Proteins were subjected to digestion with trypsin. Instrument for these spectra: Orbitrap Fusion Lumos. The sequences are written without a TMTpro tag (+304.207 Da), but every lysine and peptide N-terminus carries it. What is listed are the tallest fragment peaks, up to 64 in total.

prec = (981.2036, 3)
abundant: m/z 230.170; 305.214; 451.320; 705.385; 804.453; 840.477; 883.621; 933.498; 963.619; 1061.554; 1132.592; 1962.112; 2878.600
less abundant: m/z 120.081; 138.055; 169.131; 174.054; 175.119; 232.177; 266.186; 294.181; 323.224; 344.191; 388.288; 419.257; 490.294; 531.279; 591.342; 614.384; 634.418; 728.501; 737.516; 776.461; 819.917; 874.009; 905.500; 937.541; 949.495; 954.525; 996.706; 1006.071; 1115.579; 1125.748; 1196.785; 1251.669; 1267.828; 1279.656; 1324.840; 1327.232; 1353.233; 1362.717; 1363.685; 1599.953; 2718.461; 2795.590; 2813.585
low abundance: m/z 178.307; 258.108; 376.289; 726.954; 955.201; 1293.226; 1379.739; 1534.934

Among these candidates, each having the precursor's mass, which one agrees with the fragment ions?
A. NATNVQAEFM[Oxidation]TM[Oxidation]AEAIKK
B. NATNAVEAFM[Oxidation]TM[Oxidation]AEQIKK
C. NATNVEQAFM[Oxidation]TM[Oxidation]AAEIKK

Answer: C

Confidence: 99%
Fragment annotation: y1 (451.320) | y2 (883.621) | y3 (996.706) | y4 (1125.748) | y5 (1196.785) | y6 (1267.828) | y6(2+) (634.418) | y10(2+) (905.500) | b1 (419.257) | b2 (490.294) | b3 (591.342) | b4 (705.385) | b5 (804.453) | b6 (933.498) | b7 (1061.554) | b8 (1132.592) | b9 (1279.656) | a5 (776.461) | a9 (1251.669) | int EQ (258.108) | Imm-F (120.081) | whole tag (305.214)